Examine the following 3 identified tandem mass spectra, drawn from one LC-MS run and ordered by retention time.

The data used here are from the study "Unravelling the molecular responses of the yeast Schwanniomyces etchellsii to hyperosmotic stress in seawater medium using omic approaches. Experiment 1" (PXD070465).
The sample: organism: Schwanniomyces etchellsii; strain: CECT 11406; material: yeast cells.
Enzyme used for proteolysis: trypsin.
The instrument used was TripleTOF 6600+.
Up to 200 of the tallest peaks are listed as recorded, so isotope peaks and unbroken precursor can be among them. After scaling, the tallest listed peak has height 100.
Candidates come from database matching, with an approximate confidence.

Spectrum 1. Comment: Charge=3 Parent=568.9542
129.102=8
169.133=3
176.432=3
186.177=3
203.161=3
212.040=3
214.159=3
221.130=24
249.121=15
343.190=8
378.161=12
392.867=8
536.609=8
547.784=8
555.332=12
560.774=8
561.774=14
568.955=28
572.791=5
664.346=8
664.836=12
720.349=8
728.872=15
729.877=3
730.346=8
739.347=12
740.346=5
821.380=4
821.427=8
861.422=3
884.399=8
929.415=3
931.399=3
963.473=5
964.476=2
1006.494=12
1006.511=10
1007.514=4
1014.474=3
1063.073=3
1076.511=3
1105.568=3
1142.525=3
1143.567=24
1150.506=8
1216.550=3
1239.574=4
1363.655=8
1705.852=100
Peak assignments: 555.332 [y(5)] | 821.427 [y(7) +EH] | 1006.511 [y(9) +GQ] | 1143.567 [y(10) +H] | 664.346 [y(12)²⁺ +AL] | 728.872 [y(13)²⁺ +E] | 249.121 [b(2) +TF] | 378.161 [b(3) +E] | 1150.506 [b(10)] | 720.349 [y(13)-NH3²⁺] | 221.130 [a(2)] | 568.955 [p³⁺] | 1007.514 [y(9)+i]
Hits:
1) TFEALHGQEHPSPVR	probable, 90%
Modified residues: none | Formula: C75H113N23O23 | Monoisotopic mass: 1703.8380 Da | Observed mass: 1703.841 Da | Stretches of unproven order: T1-F2, A4-L5, G7-Q8, E9-H10, P11-R15

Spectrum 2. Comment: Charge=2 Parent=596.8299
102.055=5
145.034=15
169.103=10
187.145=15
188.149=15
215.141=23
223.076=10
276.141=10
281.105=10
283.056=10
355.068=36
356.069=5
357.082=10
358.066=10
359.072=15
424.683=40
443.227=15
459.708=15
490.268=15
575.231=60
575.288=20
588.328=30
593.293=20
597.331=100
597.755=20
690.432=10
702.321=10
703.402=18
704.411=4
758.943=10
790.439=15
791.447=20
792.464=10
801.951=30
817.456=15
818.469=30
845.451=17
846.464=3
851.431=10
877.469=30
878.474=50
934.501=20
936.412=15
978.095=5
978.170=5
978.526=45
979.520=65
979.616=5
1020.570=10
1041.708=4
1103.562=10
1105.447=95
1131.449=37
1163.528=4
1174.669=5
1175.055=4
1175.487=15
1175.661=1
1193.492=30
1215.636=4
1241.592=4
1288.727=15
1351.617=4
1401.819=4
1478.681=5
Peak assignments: 703.402 [y(6)] | 790.439 [y(7) +S] | 877.469 [y(8) +S] | 978.526 [y(9) +T] | 215.141 [b(2) +TL] | 187.145 [a(2)] | 588.328 [p-NH3²⁺] | 704.411 [y(6)+i]
Hits:
1) TLTSSVQSLTR	probable, 90%
Modified residues: none | Formula: C49H89N15O19 | Monoisotopic mass: 1191.6459 Da | Observed mass: 1191.645 Da | Stretches of unproven order: T1-L2, V6-R11

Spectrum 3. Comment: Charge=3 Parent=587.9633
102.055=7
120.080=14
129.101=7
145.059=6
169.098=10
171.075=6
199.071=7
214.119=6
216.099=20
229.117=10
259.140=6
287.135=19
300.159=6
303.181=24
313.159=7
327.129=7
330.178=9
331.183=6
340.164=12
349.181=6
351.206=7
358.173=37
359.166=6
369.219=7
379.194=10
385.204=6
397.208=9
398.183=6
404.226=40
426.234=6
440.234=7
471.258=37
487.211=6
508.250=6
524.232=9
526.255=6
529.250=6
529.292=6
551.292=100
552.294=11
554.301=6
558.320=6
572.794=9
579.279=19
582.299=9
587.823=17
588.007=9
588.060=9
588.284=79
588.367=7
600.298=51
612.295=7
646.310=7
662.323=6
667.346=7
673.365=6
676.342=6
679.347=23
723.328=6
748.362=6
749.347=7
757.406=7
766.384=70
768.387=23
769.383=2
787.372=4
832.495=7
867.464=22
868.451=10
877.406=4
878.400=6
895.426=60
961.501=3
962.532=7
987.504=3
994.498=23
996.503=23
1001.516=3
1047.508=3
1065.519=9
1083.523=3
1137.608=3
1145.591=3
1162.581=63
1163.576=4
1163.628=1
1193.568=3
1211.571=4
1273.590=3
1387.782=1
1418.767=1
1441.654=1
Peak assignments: 303.181 [y(3) +AGR] | 404.226 [y(4) +T] | 551.292 [y(5) +F] | 679.347 [y(6) +Q] | 766.384 [y(7) +S] | 895.426 [y(8) +E] | 994.498 [y(9) +V] | 1065.519 [y(10) +A] | 1162.581 [y(11) +P] | 646.310 [y(12)²⁺ +E] | 145.059 [b(2) +SG] | 216.099 [b(3) +A] | 287.135 [b(4) +A] | 358.173 [b(5) +A] | 471.258 [b(6) +I] | 600.298 [b(7) +E] | 768.387 [b(9) +PA] | 867.464 [b(10) +V] | 996.503 [b(11) +E] | 1083.523 [b(12) +S] | 1211.571 [b(13) +Q] | 662.323 [y(6)-NH3] | 748.362 [y(7)-H2O] | 749.347 [y(7)-NH3] | 877.406 [y(8)-H2O] | 878.400 [y(8)-NH3] | 1047.508 [y(10)-H2O] | 572.794 [y(11)-H2O²⁺] | 340.164 [b(5)-H2O] | 1193.568 [b(13)-H2O] | 259.140 [a(4)] | 330.178 [a(5)] | 582.299 [p-NH3³⁺] | 169.098 [int(PA)] | 214.119 [int(AAA)] | 229.117 [int(VE)] | 397.208 [int(EPAV)] | 612.295 [int(PAVESQ)] | 102.055 [immonium E] | 120.080 [immonium F] | 552.294 [y(5)+i] | 1163.576 [y(11)+i]
Hits:
1) SGAAAIEPAVESQFTAGR	secure, 99%
Modified residues: none | Formula: C75H120N22O27 | Monoisotopic mass: 1760.8693 Da | Observed mass: 1760.868 Da | Stretches of unproven order: S1-G2, A16-R18